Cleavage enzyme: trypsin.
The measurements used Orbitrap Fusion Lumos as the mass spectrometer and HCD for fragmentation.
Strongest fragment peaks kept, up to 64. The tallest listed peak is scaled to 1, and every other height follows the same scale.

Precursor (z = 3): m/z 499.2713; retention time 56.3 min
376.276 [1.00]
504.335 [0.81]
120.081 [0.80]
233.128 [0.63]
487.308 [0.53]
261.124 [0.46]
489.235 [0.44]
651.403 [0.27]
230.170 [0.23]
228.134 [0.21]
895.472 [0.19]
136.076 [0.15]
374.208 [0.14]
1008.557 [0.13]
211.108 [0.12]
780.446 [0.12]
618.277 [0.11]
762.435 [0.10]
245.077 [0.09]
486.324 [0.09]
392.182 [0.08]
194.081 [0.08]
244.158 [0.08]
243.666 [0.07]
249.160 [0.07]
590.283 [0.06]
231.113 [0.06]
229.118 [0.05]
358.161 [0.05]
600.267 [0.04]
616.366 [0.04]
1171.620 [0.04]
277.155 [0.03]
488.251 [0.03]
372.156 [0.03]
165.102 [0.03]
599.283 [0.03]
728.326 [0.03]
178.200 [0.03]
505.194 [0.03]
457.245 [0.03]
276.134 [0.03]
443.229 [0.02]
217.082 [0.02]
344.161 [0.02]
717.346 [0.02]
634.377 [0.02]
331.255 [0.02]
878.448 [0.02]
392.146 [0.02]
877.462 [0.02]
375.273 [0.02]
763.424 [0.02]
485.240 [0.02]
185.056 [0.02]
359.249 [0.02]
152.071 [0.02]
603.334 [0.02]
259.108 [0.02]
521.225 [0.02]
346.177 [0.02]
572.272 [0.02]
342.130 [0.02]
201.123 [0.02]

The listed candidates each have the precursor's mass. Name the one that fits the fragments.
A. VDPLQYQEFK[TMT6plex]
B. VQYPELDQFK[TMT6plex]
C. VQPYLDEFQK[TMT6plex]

C fits best.

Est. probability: 99%
Marked peaks: Imm-F = 120.081, Imm-Y = 136.076, LD-CO internal = 201.123, b(2)-NH3+ = 211.108, DE-CO internal = 217.082, b(2)+ = 228.134, LD internal = 229.118, whole tag = 230.170, PY-CO internal = 233.128, y(2)-NH3++ = 244.158, DE internal = 245.077, YL-CO internal = 249.160, PY internal = 261.124, FQ internal = 276.134, YL internal = 277.155, LDE internal = 358.161, y(1)-NH3+ = 359.249, PYL internal = 374.208, y(1)+ = 376.276, DEF internal = 392.146, YLD internal = 392.182, y(2)-H2O+ = 486.324, y(2)-NH3+ = 487.308, b(4)+ = 488.251, PYLD internal = 489.235, y(2)+ = 504.335, YLDE internal = 521.225, PYLDE internal = 618.277, y(3)-NH3+ = 634.377, y(3)+ = 651.403, y(4)-H2O+ = 762.435, y(4)-NH3+ = 763.424, y(4)+ = 780.446, y(5)-H2O+ = 877.462, y(5)-NH3+ = 878.448, y(5)+ = 895.472, y(6)+ = 1008.557, y(7)+ = 1171.620